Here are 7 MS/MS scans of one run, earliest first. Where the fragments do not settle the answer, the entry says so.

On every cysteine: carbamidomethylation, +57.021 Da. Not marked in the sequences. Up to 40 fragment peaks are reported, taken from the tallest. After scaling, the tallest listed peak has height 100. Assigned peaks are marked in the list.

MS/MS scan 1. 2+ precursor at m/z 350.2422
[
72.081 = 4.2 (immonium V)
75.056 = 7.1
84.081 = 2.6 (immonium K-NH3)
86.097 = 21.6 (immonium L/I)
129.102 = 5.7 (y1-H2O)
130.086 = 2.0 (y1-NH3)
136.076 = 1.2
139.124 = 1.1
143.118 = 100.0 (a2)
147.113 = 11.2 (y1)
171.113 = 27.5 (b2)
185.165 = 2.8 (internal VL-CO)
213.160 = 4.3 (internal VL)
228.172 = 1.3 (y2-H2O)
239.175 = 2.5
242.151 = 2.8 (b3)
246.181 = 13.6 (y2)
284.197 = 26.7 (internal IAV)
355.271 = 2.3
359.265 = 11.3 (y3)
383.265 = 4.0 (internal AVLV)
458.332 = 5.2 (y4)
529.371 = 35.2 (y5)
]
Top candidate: GIAVLVK (very likely)
Chemical formula: C33H62N8O8; Observed mass: 698.470 Da

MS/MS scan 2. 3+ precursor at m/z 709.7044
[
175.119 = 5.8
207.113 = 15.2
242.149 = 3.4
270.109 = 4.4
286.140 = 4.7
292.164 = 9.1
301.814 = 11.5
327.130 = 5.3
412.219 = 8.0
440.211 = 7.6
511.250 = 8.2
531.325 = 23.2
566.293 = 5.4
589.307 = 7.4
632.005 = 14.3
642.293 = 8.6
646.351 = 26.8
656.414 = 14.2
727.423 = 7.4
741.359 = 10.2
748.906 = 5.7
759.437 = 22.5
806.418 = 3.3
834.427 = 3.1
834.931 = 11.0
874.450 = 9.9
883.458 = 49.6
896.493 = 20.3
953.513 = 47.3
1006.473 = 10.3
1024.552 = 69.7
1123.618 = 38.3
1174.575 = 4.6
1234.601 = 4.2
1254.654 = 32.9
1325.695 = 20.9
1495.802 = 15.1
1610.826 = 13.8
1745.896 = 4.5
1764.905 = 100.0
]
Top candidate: none found
Observed mass: 2126.091 Da

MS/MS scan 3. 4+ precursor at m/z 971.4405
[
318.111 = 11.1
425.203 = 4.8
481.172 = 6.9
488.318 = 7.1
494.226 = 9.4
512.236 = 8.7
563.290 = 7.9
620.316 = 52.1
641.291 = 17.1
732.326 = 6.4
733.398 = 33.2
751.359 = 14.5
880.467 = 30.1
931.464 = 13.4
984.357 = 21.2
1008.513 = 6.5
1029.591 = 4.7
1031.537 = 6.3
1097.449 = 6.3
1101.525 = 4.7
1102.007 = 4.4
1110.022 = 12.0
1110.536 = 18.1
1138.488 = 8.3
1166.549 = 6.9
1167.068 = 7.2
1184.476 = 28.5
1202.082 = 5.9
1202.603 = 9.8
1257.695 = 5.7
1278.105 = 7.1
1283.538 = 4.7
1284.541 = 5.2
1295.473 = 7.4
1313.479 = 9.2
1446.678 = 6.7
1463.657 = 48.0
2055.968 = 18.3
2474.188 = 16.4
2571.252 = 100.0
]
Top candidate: none found
Observed mass: 3881.733 Da

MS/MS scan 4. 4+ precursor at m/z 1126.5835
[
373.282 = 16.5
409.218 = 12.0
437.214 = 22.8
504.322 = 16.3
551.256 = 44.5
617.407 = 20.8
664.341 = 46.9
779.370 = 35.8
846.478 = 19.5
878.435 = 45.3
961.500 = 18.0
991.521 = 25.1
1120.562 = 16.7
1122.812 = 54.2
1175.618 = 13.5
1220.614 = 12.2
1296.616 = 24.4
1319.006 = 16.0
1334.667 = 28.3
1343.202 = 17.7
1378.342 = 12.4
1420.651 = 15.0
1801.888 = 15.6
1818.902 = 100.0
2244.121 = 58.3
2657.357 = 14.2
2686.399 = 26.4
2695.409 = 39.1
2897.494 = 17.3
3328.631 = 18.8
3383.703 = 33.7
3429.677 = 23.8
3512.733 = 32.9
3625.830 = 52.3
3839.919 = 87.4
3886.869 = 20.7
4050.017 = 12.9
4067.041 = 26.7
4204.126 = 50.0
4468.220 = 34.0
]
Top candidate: no peptide assigned
Observed mass: 4502.305 Da

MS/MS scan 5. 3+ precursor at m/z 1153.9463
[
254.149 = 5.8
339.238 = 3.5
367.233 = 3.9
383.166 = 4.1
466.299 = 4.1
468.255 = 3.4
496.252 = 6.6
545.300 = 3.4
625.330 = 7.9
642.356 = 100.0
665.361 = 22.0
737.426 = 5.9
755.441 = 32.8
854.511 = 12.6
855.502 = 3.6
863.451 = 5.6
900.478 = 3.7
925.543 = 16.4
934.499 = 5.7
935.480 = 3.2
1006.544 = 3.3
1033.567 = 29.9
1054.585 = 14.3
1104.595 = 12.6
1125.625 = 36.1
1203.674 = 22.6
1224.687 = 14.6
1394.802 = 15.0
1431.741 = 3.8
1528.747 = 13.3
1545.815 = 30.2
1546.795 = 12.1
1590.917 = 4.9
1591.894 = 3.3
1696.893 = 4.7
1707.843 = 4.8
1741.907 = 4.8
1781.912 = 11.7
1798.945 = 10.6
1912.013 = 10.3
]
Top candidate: not identified
Observed mass: 3458.817 Da

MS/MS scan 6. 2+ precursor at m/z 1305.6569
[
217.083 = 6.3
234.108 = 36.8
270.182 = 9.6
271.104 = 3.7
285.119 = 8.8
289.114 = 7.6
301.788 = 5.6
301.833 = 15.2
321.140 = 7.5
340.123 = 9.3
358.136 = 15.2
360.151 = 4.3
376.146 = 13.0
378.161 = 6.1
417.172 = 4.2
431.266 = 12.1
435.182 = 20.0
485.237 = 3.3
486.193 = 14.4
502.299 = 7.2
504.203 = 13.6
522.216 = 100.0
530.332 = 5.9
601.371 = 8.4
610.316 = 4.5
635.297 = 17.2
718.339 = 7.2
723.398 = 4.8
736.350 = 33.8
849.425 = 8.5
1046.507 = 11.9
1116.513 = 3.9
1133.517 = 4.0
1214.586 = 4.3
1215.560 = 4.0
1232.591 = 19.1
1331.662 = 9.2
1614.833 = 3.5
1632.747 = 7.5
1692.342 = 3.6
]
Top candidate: unknown
Observed mass: 2609.299 Da

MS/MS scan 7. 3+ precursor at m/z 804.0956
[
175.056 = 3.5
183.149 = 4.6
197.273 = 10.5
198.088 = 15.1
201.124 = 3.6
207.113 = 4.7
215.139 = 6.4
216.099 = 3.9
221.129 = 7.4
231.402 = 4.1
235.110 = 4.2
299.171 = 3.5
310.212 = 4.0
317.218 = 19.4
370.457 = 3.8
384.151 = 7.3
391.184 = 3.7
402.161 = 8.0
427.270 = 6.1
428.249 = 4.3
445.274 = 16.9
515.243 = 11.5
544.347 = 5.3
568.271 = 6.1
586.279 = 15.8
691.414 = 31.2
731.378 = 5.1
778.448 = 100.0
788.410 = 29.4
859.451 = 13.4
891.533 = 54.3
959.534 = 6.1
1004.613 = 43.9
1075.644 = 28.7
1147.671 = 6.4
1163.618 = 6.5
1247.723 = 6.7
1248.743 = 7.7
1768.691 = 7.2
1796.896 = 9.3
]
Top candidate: none found
Observed mass: 2409.265 Da

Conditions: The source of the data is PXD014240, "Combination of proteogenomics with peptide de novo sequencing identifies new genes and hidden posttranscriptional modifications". Sample origin: Sordaria macrospora. Conditions of this sample: strain: R19027 (wild type); genotype: wild type; genome: PRJNA391581; material: mycelium; time: 7 days; medium: BMM liquid medium; method: trypsin digestion, pH 8. Peptides were produced with trypsin as the protease.